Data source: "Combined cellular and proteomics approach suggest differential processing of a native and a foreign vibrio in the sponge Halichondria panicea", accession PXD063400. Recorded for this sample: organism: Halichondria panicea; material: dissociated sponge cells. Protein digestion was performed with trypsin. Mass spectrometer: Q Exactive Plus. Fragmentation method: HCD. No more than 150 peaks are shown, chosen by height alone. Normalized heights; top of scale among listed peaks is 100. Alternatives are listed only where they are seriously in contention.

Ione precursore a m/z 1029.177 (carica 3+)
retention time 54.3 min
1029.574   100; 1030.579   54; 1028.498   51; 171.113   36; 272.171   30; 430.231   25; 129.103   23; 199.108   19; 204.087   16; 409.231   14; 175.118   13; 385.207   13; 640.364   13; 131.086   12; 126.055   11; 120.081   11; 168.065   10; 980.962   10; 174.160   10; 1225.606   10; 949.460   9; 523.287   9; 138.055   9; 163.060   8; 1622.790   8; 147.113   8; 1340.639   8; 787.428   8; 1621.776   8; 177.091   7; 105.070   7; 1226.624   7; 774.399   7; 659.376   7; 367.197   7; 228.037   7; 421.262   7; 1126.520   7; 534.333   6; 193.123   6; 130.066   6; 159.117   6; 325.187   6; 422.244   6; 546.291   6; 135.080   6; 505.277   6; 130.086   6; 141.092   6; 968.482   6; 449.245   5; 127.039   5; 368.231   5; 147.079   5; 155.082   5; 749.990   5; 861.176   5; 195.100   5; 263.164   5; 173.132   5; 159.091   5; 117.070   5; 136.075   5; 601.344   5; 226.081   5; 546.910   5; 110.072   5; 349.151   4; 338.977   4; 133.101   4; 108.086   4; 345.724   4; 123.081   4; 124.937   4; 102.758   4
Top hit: TPPAGVFYQGWSATPIAN[+0.9840]GSLGHDIHHPR with an M+1 precursor, probability 85%
Modifications: deamidation on N18
Molecular formula: C140H202N40O40
Calculated mass: 3083.5002 Da
Bonds covered: 12 of 28
Precursor neutral mass: 3084.509 Da (M+1 peak)
Peaks accounted for:
110.072,H immonium
120.081,F immonium
136.075,Y immonium
159.091,W immonium
171.113,a2
175.118,y1
199.108,b2
272.171,y2
325.187,PAGV internal
349.151,YQG internal
367.197,b4
409.231,y3
505.277,b6-H2O
523.287,b6
546.291,y4
659.376,y5
774.399,y6
968.482,y8
1225.606,y11
1340.639,y12